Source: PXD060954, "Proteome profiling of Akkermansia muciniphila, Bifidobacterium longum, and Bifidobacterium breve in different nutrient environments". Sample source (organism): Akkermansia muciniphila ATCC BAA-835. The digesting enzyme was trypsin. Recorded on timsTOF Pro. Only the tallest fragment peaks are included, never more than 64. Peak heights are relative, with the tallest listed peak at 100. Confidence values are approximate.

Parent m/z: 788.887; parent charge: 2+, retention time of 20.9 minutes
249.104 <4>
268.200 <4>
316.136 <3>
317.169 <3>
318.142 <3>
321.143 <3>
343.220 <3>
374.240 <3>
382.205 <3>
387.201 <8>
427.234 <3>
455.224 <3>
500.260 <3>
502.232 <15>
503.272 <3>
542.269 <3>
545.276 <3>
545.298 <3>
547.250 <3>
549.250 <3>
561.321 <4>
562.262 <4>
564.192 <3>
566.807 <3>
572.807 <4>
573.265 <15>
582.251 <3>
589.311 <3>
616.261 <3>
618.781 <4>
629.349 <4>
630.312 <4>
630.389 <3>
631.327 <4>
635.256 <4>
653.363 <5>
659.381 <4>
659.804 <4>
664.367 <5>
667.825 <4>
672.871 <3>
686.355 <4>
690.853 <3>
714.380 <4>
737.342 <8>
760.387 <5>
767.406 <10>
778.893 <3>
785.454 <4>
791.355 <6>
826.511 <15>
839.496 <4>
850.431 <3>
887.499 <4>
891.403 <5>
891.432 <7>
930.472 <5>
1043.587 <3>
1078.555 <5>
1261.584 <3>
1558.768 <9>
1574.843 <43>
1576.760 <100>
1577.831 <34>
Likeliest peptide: PFAADAIMEAADAGVK
Posterior probability: 85%
Competing matches: n/a
Modified residues: none
Chemical formula: C69H109N17O23S
Monoisotopic mass: 1575.7603 Da
Intensity explained: 14%
Cleavages seen: 7 of 15
Cleavage: one end was not made by the enzyme
Peak labels:
249.104 <4> ?
268.200 <4> ?
316.136 <3> ?
317.169 <3> ?
318.142 <3> ?
321.143 <3> ?
343.220 <3> ?
374.240 <3> y4
382.205 <3> ?
387.201 <8> b4
427.234 <3> ?
455.224 <3> ?
500.260 <3> ?
502.232 <15> b5
503.272 <3> ?
542.269 <3> ?
545.276 <3> a6
545.298 <3> ?
547.250 <3> ?
549.250 <3> ?
561.321 <4> ?
562.262 <4> ?
564.192 <3> ?
566.807 <3> ?
572.807 <4> ?
573.265 <15> b6
582.251 <3> ?
589.311 <3> ?
616.261 <3> ?
618.781 <4> ?
629.349 <4> ?
630.312 <4> ?
630.389 <3> ?
631.327 <4> ?
635.256 <4> ?
653.363 <5> ?
659.381 <4> ?
659.804 <4> ?
664.367 <5> ?
667.825 <4> ?
672.871 <3> ?
686.355 <4> b7
690.853 <3> ?
714.380 <4> ?
737.342 <8> ?
760.387 <5> y8
767.406 <10> ?
778.893 <3> ?
785.454 <4> ?
791.355 <6> ?
826.511 <15> ?
839.496 <4> ?
850.431 <3> ?
887.499 <4> ?
891.403 <5> ?
891.432 <7> y9
930.472 <5> ?
1043.587 <3> ?
1078.555 <5> ?
1261.584 <3> y13
1558.768 <9> ?
1574.843 <43> ?
1576.760 <100> ?
1577.831 <34> ?